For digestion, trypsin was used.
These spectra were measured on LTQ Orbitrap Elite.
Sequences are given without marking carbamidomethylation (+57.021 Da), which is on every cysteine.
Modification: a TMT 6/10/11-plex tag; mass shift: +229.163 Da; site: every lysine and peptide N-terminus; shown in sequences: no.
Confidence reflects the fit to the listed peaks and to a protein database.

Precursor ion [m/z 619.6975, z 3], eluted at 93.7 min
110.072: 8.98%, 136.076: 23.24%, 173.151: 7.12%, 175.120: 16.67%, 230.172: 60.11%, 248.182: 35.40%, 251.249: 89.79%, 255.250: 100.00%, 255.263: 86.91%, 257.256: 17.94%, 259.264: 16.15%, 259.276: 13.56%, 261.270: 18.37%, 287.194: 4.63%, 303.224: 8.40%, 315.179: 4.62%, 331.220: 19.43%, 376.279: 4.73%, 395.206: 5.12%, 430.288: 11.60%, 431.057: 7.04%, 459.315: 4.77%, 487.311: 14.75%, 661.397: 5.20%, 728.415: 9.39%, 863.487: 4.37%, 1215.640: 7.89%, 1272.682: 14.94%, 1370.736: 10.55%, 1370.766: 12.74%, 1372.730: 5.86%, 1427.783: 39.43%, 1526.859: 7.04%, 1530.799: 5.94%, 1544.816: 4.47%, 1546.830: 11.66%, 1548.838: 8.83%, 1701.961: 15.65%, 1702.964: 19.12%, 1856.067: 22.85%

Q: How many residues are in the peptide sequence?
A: Residue count: 13.

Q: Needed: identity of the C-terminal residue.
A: Arginine [R].

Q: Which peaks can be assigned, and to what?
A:
- imm(Y), 136.076
- y1, 175.120
- cleaved tag, 230.172
- a1, 303.224
- b1, 331.220
- y3, 395.206
- b2, 430.288
- a3, 459.315
- b3, 487.311
- b6, 728.415
- int PGSYTK, 863.487
- y10, 1370.766
- y11, 1427.783
- y12, 1526.859

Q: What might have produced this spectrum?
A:
  TVGPGSYTKIGYR (prob. 0.99)

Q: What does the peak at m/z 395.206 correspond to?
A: At m/z 395.206: y3, corresponding to the last 3 residues (GYR), charge 1+.

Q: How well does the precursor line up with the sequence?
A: Error +7.8 ppm vs. calculated m/z 619.6927.

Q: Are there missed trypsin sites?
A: Yes; the enzyme missed 1, after K9.

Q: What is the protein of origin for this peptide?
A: Uncharacterized protein (MGAL_10B011962, A0A8B6DBQ6), residues 53 to 65.